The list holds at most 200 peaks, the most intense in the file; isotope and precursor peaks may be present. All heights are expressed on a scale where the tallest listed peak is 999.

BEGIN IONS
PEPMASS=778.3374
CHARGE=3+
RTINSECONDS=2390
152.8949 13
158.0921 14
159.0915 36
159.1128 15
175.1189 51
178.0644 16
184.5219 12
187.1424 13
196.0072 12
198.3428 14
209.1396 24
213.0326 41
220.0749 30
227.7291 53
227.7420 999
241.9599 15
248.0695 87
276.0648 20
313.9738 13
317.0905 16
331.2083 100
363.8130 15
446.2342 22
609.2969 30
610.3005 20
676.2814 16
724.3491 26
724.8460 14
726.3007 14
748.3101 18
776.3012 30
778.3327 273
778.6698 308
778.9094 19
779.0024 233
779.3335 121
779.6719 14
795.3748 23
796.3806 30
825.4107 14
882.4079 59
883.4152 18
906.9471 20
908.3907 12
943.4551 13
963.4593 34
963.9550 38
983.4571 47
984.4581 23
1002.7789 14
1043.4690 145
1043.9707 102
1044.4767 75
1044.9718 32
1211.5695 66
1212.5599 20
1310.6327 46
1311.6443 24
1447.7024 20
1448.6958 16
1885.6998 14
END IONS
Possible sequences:
1. SC[Carbamidomethyl]C[Carbamidomethyl]DYSLHVDITSWYDGVR (near certain, 99%)
Chemical formula: C100H145N27O34S2 | Explained intensity: 58% | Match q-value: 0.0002 | Observed mass: 2331.990 Da
Fragment annotation: 175.1189 [y_1+] | 331.2083 [y_3+] | 446.2342 [y_4+] | 609.2969 [y_5+] | 795.3748 [y_6+] | 882.4079 [y_7+] | 983.4571 [y_8+] | 1211.5695 [y_10+] | 1310.6327 [y_11+] | 1447.7024 [y_12+] | 724.3491 [y_12++] | 963.4593 [y_16++] | 1043.4690 [y_17++] | 248.0695 [b_2+] | 726.3007 [b_12++] | 158.0921 [y_1-NH3+] | 220.0749 [a_2+] | 778.3327 [precursor+++] | 159.0915 [immonium W] | 610.3005 [y_5+ M+1] | 724.8460 [y_12++ M+1] | 778.6698 [precursor+++ M+1] | 779.0024 [precursor+++ M+2] | 779.3335 [precursor+++ M+3] | 883.4152 [y_7+ M+1] | 963.9550 [y_16++ M+1] | 984.4581 [y_8+ M+1] | 1043.9707 [y_17++ M+1] | 1044.4767 [y_17++ M+2] | 1044.9718 [y_17++ M+3] | 1311.6443 [y_11+ M+1] | 1448.6958 [y_12+ M+1]

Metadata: Peptides were generated by digestion with trypsin. Precursors were fragmented using HCD.